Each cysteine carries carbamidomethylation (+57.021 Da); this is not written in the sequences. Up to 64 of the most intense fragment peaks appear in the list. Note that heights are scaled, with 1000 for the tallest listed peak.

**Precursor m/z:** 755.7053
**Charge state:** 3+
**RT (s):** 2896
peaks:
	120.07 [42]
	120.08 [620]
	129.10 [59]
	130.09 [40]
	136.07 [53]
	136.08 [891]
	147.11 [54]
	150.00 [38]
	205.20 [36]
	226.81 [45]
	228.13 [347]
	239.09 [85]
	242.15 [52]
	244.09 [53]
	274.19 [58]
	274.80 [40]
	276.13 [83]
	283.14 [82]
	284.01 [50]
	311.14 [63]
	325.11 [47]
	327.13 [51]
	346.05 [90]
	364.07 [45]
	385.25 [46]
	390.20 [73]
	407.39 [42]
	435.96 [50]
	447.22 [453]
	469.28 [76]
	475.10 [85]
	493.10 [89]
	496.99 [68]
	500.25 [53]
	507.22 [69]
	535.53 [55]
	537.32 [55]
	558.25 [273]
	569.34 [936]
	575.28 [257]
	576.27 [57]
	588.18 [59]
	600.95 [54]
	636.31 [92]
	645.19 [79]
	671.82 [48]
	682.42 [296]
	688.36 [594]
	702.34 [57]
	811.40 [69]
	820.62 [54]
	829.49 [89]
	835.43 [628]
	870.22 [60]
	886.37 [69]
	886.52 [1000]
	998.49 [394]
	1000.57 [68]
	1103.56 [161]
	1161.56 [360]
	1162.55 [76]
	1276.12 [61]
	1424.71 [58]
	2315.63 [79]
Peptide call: LNLQQSGSFQYYFLQGNEK via the M+1 peak
How sure: fairly confident, 90%
Elemental formula: C103H150N26O32 | Matched intensity: 54% | Backbone bonds with an ion: 10 of 18 | Order not fixed by the main ion series: L1-N2, L3-Q4, Q5-Q10, N17-E18
Peak annotations: 120.08 (imm F); 129.10 (y1-18); 130.09 (y1-17); 136.08 (imm Y); 147.11 (y1); 228.13 (b2); 242.15 (int. LQ); 283.14 (int. YF-28); 311.14 (int. YF); 327.13 (int. YY); 390.20 (y3); 447.22 (y4); 469.28 (b4); 558.25 (y5-17); 575.28 (y5); 636.31 (y10-18^2); 688.36 (y6); 811.40 (b8-17); 835.43 (y7); 998.49 (y8); 1161.56 (y9)

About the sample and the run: Source organism: Homo sapiens. Peptides were generated by digestion with trypsin. Ions fragmented via HCD.